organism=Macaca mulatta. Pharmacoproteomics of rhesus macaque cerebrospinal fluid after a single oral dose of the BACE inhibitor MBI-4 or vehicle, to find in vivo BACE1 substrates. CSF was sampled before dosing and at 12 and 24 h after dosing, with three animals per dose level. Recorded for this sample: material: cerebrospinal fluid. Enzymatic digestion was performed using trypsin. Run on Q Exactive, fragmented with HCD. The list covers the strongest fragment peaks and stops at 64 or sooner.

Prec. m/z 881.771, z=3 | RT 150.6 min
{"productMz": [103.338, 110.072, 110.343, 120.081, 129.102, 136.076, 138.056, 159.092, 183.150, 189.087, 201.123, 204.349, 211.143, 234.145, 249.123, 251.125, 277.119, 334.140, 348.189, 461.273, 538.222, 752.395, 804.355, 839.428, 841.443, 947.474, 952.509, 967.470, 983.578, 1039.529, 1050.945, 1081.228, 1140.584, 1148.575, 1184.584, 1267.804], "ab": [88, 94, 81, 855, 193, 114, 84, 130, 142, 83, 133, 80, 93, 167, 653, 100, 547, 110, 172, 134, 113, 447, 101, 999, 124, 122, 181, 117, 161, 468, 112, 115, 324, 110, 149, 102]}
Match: FEGSESLWNKDPLTSISYQINSK (0.99)
Matched intensity: 72%; Backbone bonds with an ion: 9 of 22; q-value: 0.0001; Precursor neutral mass: 2642.291 Da
Ions assigned:
  120.081 Imm-F
  129.102 y1-H2O+
  136.076 Imm-Y
  159.092 Imm-W
  183.150 internal PL-CO
  189.087 internal TS
  201.123 internal SL
  211.143 internal PL
  234.145 y2+
  249.123 a2+
  277.119 b2+
  334.140 b3+
  348.189 y3+
  461.273 y4+
  752.395 y6+
  839.428 y7+
  952.509 y8+
  1140.584 y10+
  1148.575 b20++